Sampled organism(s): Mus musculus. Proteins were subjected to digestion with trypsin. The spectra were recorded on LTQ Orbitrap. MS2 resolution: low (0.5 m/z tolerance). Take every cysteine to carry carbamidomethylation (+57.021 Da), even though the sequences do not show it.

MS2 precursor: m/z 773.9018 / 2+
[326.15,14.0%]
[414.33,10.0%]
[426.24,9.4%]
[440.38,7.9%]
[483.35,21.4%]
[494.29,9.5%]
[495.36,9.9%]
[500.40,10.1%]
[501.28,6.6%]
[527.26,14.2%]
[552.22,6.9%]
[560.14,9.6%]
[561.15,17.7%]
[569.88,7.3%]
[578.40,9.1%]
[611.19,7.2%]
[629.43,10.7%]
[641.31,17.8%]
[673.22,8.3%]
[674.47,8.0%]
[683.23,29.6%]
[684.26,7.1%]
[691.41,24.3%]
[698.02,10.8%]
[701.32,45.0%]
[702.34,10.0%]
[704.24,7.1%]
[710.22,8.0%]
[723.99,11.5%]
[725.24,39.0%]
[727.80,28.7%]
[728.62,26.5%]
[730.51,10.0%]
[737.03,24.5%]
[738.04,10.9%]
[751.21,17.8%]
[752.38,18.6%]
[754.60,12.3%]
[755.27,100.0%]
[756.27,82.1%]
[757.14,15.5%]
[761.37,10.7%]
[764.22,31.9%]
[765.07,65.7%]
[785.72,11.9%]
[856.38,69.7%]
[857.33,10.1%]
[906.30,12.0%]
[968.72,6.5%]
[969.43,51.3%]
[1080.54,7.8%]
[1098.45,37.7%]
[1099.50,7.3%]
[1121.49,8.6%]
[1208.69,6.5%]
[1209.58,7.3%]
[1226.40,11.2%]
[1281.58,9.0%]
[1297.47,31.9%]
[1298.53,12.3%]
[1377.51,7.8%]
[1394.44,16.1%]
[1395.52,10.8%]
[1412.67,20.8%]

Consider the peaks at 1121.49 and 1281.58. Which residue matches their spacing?
With a residue mass of 160.03, cysteine (C) with carbamidomethylation matches the gap of 160.09.

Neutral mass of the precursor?
Neutral mass = 2 × (m/z − 1.00728) = 1545.789 Da.

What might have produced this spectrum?
K[Label:13C(6)]DAQELSQNTCIK[Label:13C(6)] 0.99

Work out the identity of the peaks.
426.24 y3, 527.26 y4, 552.22 b10-H2O 2+, 560.14 b5-H2O, 561.15 b5-NH3, 641.31 y5, 673.22 b6-H2O, 691.41 b6, 698.02 b12 2+ or y12-H2O 2+, 761.37 b7-NH3, 765.07 precursor-H2O 2+, 856.38 y7, 857.33 y7 isotope, 906.30 b8, 969.43 y8, 1080.54 y9-H2O, 1098.45 y9, 1099.50 y9 isotope, 1121.49 b10, 1208.69 y10-H2O, 1209.58 y10-NH3, 1281.58 b11, 1297.47 y11, 1298.53 y11 isotope, 1377.51 b12-NH3, 1412.67 y12

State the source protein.
Nucleolar RNA helicase 2 (Ddx21, Q9JIK5), residues 521 to 533.

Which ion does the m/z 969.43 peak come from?
Assignment for m/z 969.43: y8, i.e. the last 8 residues (LSQNTCIK), charge 1+.